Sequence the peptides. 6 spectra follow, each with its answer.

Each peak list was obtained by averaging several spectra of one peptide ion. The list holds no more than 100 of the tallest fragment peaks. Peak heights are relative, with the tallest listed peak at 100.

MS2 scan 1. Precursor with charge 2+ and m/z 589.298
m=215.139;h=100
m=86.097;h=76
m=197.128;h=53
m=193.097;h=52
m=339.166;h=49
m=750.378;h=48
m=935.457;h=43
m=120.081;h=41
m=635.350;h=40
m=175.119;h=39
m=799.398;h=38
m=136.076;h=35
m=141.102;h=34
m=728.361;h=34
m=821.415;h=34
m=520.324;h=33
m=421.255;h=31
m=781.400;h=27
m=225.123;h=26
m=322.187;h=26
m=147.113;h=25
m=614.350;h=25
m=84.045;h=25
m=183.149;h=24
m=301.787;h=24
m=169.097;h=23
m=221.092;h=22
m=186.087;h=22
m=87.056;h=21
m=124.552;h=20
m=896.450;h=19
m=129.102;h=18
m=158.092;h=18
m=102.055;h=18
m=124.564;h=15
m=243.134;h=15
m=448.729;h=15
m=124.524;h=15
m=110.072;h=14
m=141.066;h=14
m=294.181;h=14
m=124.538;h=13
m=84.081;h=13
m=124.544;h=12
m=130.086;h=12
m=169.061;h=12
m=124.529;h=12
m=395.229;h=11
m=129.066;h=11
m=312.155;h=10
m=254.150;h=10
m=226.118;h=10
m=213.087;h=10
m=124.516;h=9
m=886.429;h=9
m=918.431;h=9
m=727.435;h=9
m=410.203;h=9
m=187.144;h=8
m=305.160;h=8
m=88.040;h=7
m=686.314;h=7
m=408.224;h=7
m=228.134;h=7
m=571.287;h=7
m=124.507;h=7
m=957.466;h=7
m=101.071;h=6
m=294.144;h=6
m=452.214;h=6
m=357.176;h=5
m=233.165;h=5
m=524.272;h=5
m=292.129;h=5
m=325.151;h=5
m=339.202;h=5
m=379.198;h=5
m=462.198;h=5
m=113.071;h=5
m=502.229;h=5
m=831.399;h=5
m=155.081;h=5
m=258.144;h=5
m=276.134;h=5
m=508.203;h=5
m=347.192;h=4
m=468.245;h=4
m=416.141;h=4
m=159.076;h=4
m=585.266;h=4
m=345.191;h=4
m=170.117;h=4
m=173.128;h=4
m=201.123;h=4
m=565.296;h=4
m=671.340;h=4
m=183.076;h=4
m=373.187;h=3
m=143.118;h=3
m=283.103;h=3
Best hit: E(-18.01)AVPAGFETFK
Certainty: 99%
Monoisotopic mass: 1176.5815 Da; Matched intensity: 19%; Backbone bonds with an ion: 9 of 10; Order taken from the database: E1-A2
Assignments: 147.113 -> y1 | 294.181 -> y2 | 395.229 -> y3 | 524.272 -> y4 | 671.340 -> y5 | 728.361 -> y6 | 799.398 -> y7 | 896.450 -> y8 | 448.729 -> y8^2+ | 183.076 -> b2 | 379.198 -> b4 | 129.102 -> y1-H2O | 130.086 -> y1-NH3 | 84.045 -> a1 | 155.081 -> a2 | 254.150 -> a3 | 84.081 -> immonium K-NH3 | 102.055 -> immonium E | 120.081 -> immonium F

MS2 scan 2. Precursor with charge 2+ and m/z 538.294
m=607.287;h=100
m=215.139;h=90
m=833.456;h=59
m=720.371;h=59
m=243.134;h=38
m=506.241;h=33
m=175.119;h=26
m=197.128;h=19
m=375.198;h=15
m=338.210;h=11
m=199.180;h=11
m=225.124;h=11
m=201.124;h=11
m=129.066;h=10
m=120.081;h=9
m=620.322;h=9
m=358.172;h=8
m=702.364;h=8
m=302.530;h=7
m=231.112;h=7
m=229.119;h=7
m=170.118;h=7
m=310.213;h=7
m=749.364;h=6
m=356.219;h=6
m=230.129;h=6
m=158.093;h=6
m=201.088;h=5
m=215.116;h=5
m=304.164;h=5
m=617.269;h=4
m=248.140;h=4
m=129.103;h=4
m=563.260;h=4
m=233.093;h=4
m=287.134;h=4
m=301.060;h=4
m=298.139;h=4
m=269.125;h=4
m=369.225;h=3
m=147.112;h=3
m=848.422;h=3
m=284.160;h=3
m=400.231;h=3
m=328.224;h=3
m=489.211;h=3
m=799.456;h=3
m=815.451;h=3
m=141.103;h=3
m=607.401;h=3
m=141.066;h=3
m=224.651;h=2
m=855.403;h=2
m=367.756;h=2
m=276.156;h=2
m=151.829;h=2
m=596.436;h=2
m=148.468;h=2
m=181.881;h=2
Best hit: EILLTMAER
Certainty: 99%
Monoisotopic mass: 1074.5743 Da; Matched intensity: 72%; Backbone bonds with an ion: 7 of 8; Order taken from the database: E1-I2
Assignments: 175.119 -> y1 | 304.164 -> y2 | 375.198 -> y3 | 506.241 -> y4 | 607.287 -> y5 | 720.371 -> y6 | 833.456 -> y7 | 243.134 -> b2 | 356.219 -> b3 | 158.093 -> y1-NH3 | 287.134 -> y2-NH3 | 358.172 -> y3-NH3 | 489.211 -> y4-NH3 | 702.364 -> y6-H2O | 815.451 -> y7-H2O | 225.124 -> b2-H2O | 338.210 -> b3-H2O | 215.139 -> a2 | 328.224 -> a3 | 201.088 -> int. AE | 233.093 -> int. TM

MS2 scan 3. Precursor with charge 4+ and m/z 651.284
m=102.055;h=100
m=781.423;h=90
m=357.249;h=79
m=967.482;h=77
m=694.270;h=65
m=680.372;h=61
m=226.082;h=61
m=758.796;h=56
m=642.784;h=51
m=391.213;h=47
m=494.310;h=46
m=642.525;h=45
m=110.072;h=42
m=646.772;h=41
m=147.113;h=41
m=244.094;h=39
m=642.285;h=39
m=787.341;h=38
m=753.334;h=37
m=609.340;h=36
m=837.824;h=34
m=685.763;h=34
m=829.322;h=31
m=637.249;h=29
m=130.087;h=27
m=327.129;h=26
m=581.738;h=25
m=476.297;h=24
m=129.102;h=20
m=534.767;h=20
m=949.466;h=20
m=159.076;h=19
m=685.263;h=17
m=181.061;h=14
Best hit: ENTGGNQHHNSDNETGETADHPIK
Certainty: 90%
Monoisotopic mass: 2601.1076 Da; Matched intensity: 77%; Backbone bonds with an ion: 10 of 23; Order taken from the database: E1-N2, G4-E14, G16-E17, P22-I23
Assignments: 147.113 -> y1 | 357.249 -> y3 | 494.310 -> y4 | 609.340 -> y5 | 680.372 -> y6 | 781.423 -> y7 | 391.213 -> y7^2+ | 967.482 -> y9 | 534.767 -> y10^2+ | 753.334 -> y21^3+ | 244.094 -> b2 | 129.102 -> y1-H2O | 130.087 -> y1-NH3 | 476.297 -> y4-H2O | 949.466 -> y9-H2O | 226.082 -> b2-H2O | 327.129 -> b3-H2O | 637.249 -> b12-H2O^2+ | 694.270 -> b13-H2O^2+ | 758.796 -> b14-H2O^2+ | 837.824 -> b16-H2O^2+ | 102.055 -> a1 | 159.076 -> int. TG | 110.072 -> immonium H

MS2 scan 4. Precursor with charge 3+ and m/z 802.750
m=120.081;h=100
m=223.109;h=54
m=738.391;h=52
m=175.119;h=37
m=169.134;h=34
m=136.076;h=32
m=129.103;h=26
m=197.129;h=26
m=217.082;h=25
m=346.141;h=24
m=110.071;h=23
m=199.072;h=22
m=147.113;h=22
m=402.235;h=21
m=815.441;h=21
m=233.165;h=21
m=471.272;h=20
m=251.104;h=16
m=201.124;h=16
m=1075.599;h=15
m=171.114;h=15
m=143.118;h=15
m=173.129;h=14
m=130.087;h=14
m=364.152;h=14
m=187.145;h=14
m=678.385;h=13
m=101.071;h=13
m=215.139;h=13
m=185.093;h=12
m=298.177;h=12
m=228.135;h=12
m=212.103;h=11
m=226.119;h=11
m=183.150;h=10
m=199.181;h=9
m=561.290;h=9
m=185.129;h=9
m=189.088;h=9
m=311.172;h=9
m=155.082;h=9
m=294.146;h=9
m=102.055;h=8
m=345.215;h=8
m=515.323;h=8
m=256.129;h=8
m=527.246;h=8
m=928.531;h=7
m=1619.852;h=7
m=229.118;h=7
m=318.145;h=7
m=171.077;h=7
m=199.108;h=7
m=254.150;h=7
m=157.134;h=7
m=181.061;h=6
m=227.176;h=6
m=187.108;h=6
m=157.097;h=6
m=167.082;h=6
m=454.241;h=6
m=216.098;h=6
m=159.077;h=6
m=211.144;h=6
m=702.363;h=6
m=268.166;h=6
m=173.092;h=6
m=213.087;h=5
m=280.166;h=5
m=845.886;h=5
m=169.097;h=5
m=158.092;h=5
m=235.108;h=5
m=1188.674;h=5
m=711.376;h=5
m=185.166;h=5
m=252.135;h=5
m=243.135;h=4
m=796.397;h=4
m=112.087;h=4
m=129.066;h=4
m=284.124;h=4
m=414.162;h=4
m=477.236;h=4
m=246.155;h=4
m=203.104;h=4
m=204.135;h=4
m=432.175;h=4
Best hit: ESFINPVTNDTIFIHYIGPTK
Certainty: 99%
Monoisotopic mass: 2405.2267 Da; Matched intensity: 43%; Backbone bonds with an ion: 13 of 20; Order taken from the database: E1-S2, N5-V7, T8-T11, P19-T20
Assignments: 147.113 -> y1 | 345.215 -> y3 | 402.235 -> y4 | 515.323 -> y5 | 678.385 -> y6 | 815.441 -> y7 | 928.531 -> y8 | 1075.599 -> y9 | 1188.674 -> y10 | 1619.852 -> y14 | 217.082 -> b2 | 364.152 -> b3 | 477.236 -> b4 | 129.103 -> y1-H2O | 130.087 -> y1-NH3 | 199.072 -> b2-H2O | 346.141 -> b3-H2O | 102.055 -> a1 | 189.088 -> a2 | 256.129 -> int. GPT | 268.166 -> int. IGP | 280.166 -> int. PVT-H2O | 298.177 -> int. PVT | 311.172 -> int. NPV | 432.175 -> int. TNDT | 527.246 -> int. PVTND | 561.290 -> int. FIHY | 110.071 -> immonium H | 120.081 -> immonium F | 136.076 -> immonium Y

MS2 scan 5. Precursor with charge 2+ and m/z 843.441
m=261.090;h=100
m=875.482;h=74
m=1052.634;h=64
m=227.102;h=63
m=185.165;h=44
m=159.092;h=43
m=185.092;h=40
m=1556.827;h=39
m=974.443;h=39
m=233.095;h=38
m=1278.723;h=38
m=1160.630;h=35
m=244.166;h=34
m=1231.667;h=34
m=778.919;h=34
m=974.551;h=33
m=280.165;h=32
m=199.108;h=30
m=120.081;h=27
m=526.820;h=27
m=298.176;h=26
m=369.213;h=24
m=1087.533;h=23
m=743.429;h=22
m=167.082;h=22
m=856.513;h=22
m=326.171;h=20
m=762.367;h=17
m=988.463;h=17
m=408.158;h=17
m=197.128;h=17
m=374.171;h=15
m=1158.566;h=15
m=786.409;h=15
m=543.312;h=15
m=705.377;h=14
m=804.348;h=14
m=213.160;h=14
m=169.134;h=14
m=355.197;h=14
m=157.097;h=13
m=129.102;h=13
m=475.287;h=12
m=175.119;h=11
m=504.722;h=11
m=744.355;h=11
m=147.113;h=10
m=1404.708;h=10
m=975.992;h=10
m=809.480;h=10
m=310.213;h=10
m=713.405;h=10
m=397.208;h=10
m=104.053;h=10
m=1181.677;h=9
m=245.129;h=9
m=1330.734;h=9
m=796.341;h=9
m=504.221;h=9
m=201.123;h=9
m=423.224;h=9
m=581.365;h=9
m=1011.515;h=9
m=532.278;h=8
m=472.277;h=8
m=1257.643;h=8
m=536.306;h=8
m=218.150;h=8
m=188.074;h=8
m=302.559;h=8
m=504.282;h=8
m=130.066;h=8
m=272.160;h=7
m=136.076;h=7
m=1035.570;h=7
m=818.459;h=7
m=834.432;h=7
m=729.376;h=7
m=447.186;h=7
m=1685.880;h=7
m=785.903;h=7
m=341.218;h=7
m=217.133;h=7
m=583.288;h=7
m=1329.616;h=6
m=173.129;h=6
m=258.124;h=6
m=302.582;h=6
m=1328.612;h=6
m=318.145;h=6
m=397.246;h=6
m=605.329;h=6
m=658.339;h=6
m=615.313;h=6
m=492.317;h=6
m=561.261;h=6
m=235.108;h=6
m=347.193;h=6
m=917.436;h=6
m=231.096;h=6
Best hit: EPEVAWVGLTEKEAK
Certainty: 99%
Monoisotopic mass: 1684.8672 Da; Matched intensity: 31%; Backbone bonds with an ion: 13 of 14; Order taken from the database: T10-E11
Assignments: 147.113 -> y1 | 218.150 -> y2 | 347.193 -> y3 | 475.287 -> y4 | 705.377 -> y6 | 818.459 -> y7 | 875.482 -> y8 | 974.551 -> y9 | 1160.630 -> y10 | 1231.667 -> y11 | 1330.734 -> y12 | 1556.827 -> y14 | 778.919 -> y14^2+ | 227.102 -> b2 | 129.102 -> y1-H2O | 201.123 -> y2-NH3 | 199.108 -> a2 | 834.432 -> precursor-H2O^2+ | 1685.880 -> precursor | 272.160 -> int. GLT | 326.171 -> int. PEV | 397.208 -> int. PEVA | 583.288 -> int. PEVAW | 159.092 -> immonium W
Further peaks fit a co-eluting peptide: MEFPEPVISIAVEPK [z=2] - 244.166 -> y2 | 261.090 -> b2 | 408.158 -> b3 | 472.277 -> y4 | 543.312 -> y5 | 743.429 -> y7 | 856.513 -> y8 | 1052.634 -> y10 | 1181.677 -> y11 | 1278.723 -> y12

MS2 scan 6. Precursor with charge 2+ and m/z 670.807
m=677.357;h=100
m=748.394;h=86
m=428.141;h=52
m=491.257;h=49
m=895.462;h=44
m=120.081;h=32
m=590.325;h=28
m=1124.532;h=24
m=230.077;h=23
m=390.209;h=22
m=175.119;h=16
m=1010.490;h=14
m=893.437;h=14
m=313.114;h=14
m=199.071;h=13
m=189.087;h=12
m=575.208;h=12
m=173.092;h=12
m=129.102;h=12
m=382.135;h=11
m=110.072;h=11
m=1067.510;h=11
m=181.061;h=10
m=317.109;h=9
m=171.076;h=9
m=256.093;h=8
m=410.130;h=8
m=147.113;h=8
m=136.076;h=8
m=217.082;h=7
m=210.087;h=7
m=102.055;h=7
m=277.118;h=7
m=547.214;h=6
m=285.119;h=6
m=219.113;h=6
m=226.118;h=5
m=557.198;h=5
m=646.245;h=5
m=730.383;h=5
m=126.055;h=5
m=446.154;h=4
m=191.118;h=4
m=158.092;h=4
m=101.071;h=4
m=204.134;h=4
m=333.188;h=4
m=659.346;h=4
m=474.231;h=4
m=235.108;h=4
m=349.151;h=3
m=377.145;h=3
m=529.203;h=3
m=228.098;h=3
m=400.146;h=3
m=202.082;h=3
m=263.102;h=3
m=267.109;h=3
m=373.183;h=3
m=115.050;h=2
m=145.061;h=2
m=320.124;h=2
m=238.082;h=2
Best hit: ESGGDFASVTGGTR
Certainty: 99%
Monoisotopic mass: 1339.6004 Da; Matched intensity: 79%; Backbone bonds with an ion: 11 of 13; Order taken from the database: E1-S2, G12-T13
Assignments: 175.119 -> y1 | 333.188 -> y3 | 390.209 -> y4 | 491.257 -> y5 | 590.325 -> y6 | 677.357 -> y7 | 748.394 -> y8 | 895.462 -> y9 | 1010.490 -> y10 | 1067.510 -> y11 | 1124.532 -> y12 | 217.082 -> b2 | 446.154 -> b5 | 158.092 -> y1-NH3 | 373.183 -> y4-NH3 | 474.231 -> y5-NH3 | 659.346 -> y7-H2O | 730.383 -> y8-H2O | 199.071 -> b2-H2O | 256.093 -> b3-H2O | 313.114 -> b4-H2O | 428.141 -> b5-H2O | 575.208 -> b6-H2O | 646.245 -> b7-H2O | 102.055 -> a1 | 189.087 -> a2 | 115.050 -> int. GG | 145.061 -> int. SG | 191.118 -> int. FA-CO | 202.082 -> int. SGG | 219.113 -> int. FA | 230.077 -> int. GGD | 235.108 -> int. DF-CO | 263.102 -> int. DF | 317.109 -> int. SGGD | 320.124 -> int. GDF | 377.145 -> int. GGDF | 120.081 -> immonium F

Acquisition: Source species: Escherichia coli. Tandem mass spectra were obtained by HCD.